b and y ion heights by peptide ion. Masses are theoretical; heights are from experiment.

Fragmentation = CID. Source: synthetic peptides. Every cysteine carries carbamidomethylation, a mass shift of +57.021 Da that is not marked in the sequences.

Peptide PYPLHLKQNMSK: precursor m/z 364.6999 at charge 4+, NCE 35
147.113 : 4 [y1]
183.096 : 4 [y3++]
234.145 : 15 [y2]
261.123 : 16 [b2]
304.663 : 12 [b5++]
326.524 : 3 [b8+++]
329.180 : 12 [y8+++]
358.176 : 6 [b3]
368.195 : 1 [y6++]
399.225 : 100 [y10+++]
408.218 : 4 [b10+++]
425.253 : 32 [b7++]
437.229 : 4 [b11+++]
453.580 : 30 [y11+++]
471.260 : 7 [b4]
479.228 : 4 [y4]
489.282 : 5 [b8++]
493.266 : 20 [y8++]
546.303 : 2 [b9++]
549.808 : 8 [y9++]
598.334 : 14 [y10++]
607.287 : 5 [y5]
608.319 : 4 [b5]
611.824 : 1 [b10++]
721.403 : 1 [b6]

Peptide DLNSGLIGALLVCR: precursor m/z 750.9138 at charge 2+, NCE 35
335.150 : 20 [y2]
343.161 : 4 [b3]
430.193 : 4 [b4]
434.218 : 34 [y3]
451.268 : 1 [y8++]
487.215 : 5 [b5]
507.810 : 2 [y9++]
536.321 : 1 [y10++]
547.302 : 45 [y4]
579.837 : 2 [y11++]
600.299 : 20 [b6]
636.858 : 11 [y12++]
660.386 : 29 [y5]
693.400 : 3 [y13++]
713.383 : 41 [b7]
731.423 : 21 [y6]
770.404 : 6 [b8]
788.445 : 100 [y7]
841.441 : 16 [b9]
901.529 : 46 [y8]
954.525 : 34 [b10]
1014.613 : 11 [y9]
1067.609 : 24 [b11]
1071.634 : 9 [y10]
1158.666 : 7 [y11]
1166.678 : 17 [b12]
1272.709 : 1 [y12]
1326.709 : 4 [b13]

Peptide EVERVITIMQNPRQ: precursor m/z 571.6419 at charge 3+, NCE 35
229.118 : 9 [b2]
257.635 : 3 [b4++]
303.178 : 1 [y2]
321.670 : 7 [y5++]
363.711 : 4 [b6++]
387.190 : 31 [y6++]
400.230 : 76 [y3]
414.235 : 7 [b7++]
443.732 : 27 [y7++]
470.777 : 34 [b8++]
494.256 : 16 [y8++]
514.262 : 80 [b4]
536.297 : 24 [b9++]
550.798 : 11 [y9++]
600.326 : 14 [b10++]
613.330 : 4 [b5]
642.332 : 93 [y5]
657.348 : 39 [b11++]
678.382 : 6 [y11++]
705.874 : 6 [b12++]
726.414 : 24 [b6]
742.904 : 14 [y12++]
773.372 : 50 [y6]
783.925 : 100 [b13++]
792.438 : 7 [y13++]
827.462 : 17 [b7]
886.456 : 7 [y7]
940.546 : 33 [b8]
987.504 : 10 [y8]
1071.587 : 4 [b9]

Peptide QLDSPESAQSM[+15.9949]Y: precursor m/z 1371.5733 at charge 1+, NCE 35
416.149 : 5 [y3]
444.209 : 1 [b4]
544.207 : 14 [y4]
615.244 : 10 [y5]
670.304 : 8 [b6]
702.276 : 17 [y6]
757.336 : 7 [b7]
828.373 : 22 [b8]
831.319 : 1 [y7]
928.372 : 100 [y8]
956.432 : 29 [b9]
1015.404 : 39 [y9]
1043.464 : 11 [b10]
1130.431 : 10 [y10]
1190.499 : 27 [b11]
1243.515 : 2 [y11]

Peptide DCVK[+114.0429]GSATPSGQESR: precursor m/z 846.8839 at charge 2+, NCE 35
262.151 : 3 [y2]
276.065 : 3 [b2]
375.133 : 4 [b3]
391.194 : 3 [y3]
519.252 : 1 [y4]
559.251 : 11 [b10++]
576.274 : 6 [y5]
617.271 : 12 [b4]
659.821 : 18 [y12++]
663.306 : 3 [y6]
674.293 : 3 [b5]
709.355 : 11 [y13++]
760.358 : 100 [y7]
761.325 : 25 [b6]
789.370 : 28 [y14++]
832.362 : 9 [b7]
861.406 : 26 [y8]
932.443 : 14 [y9]
933.409 : 34 [b8]
1019.475 : 13 [y10]
1076.497 : 55 [y11]
1117.494 : 2 [b10]
1302.574 : 2 [b12]
1318.635 : 8 [y12]
1431.617 : 4 [b13]
1518.649 : 2 [b14]

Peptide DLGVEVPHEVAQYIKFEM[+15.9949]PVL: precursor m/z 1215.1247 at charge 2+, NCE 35
385.208 : 6 [b4]
475.258 : 11 [y4]
514.251 : 17 [b5]
604.301 : 2 [y5]
613.319 : 30 [b6]
637.822 : 1 [b12++]
710.372 : 2 [b7]
719.354 : 4 [b13++]
751.370 : 9 [y6]
839.944 : 2 [b15++]
847.431 : 14 [b8]
860.442 : 11 [y14++]
879.464 : 54 [y7]
908.969 : 64 [y15++]
913.478 : 10 [b16++]
958.503 : 24 [y16++]
976.473 : 36 [b9]
977.999 : 28 [b17++]
992.549 : 22 [y8]
1023.024 : 4 [y17++]
1051.517 : 73 [b18++]
1072.558 : 6 [y18++]
1075.542 : 54 [b10]
1100.043 : 9 [b19++]
1101.069 : 34 [y19++]
1146.579 : 32 [b11]
1149.577 : 73 [b20++]
1155.612 : 29 [y9]
1157.611 : 68 [y20++]
1274.638 : 42 [b12]
1283.670 : 10 [y10]
1354.708 : 39 [y11]
1437.701 : 40 [b13]
1453.776 : 24 [y12]
1550.785 : 100 [b14]
1582.819 : 12 [y13]
1678.880 : 21 [b15]
1719.877 : 8 [y14]
1816.930 : 96 [y15]
1825.948 : 4 [b16]
1915.999 : 6 [y16]
1954.991 : 20 [b17]

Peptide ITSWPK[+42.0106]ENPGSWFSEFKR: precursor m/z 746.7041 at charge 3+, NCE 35
302.171 : 1 [b3]
442.729 : 4 [b7++]
488.250 : 4 [b4]
620.809 : 4 [y10++]
666.357 : 1 [y5]
677.831 : 5 [y11++]
755.409 : 1 [b6]
827.405 : 5 [y13++]
875.931 : 100 [y14++]
968.449 : 8 [b16++]
998.494 : 1 [b8]
1012.487 : 56 [y16++]
1063.010 : 7 [y17++]

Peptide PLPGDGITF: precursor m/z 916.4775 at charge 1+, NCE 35
480.245 : 9 [b5]
537.267 : 1 [b6]
650.351 : 14 [b7]
706.341 : 100 [y7]
751.398 : 8 [b8]
819.425 : 2 [y8]

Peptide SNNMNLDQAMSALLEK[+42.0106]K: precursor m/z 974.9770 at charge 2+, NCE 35
316.125 : 5 [b3]
317.218 : 16 [y2]
446.261 : 28 [y3]
447.166 : 8 [b4]
481.273 : 2 [y8++]
516.792 : 3 [y9++]
559.345 : 41 [y4]
561.209 : 8 [b5]
580.821 : 2 [y10++]
672.429 : 33 [y5]
674.293 : 17 [b6]
743.466 : 33 [y6]
789.320 : 14 [b7]
817.418 : 6 [y14++]
830.498 : 86 [y7]
874.440 : 25 [y15++]
901.924 : 13 [b16++]
917.378 : 15 [b8]
931.461 : 5 [y16++]
961.539 : 67 [y8]
988.415 : 6 [b9]
1032.576 : 72 [y9]
1119.456 : 16 [b10]
1160.634 : 54 [y10]
1206.488 : 6 [b11]
1275.661 : 100 [y11]
1277.525 : 17 [b12]
1388.745 : 37 [y12]
1390.609 : 24 [b13]
1502.788 : 45 [y13]
1503.693 : 40 [b14]
1632.736 : 13 [b15]
1633.829 : 15 [y14]
1802.841 : 15 [b16]

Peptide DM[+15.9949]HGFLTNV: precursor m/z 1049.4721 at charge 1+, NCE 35
333.177 : 2 [y3]
400.129 : 6 [b3]
457.150 : 10 [b4]
593.329 : 4 [y5]
604.218 : 51 [b5]
650.351 : 8 [y6]
717.302 : 76 [b6]
787.410 : 92 [y7]
818.350 : 32 [b7]
932.393 : 67 [b8]
934.445 : 100 [y8]

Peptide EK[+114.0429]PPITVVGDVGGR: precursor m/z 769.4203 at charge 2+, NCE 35
289.162 : 3 [y3]
372.188 : 14 [b2]
388.230 : 8 [y4]
560.279 : 9 [y6]
583.830 : 100 [y12++]
659.347 : 10 [y7]
679.377 : 2 [b5]
704.899 : 3 [y13++]
758.416 : 2 [y8]
859.463 : 11 [y9]
978.562 : 1 [b8]
1069.600 : 4 [y11]
1150.610 : 2 [b10]
1166.653 : 72 [y12]

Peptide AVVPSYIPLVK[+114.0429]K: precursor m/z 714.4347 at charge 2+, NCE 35
270.181 : 2 [b3]
389.251 : 2 [y2]
579.848 : 100 [y9++]
617.329 : 2 [b6]
629.382 : 22 [y10++]
698.456 : 18 [y5]
730.413 : 3 [b7]
811.540 : 5 [y6]
974.603 : 2 [y7]
1061.635 : 1 [y8]
1158.688 : 17 [y9]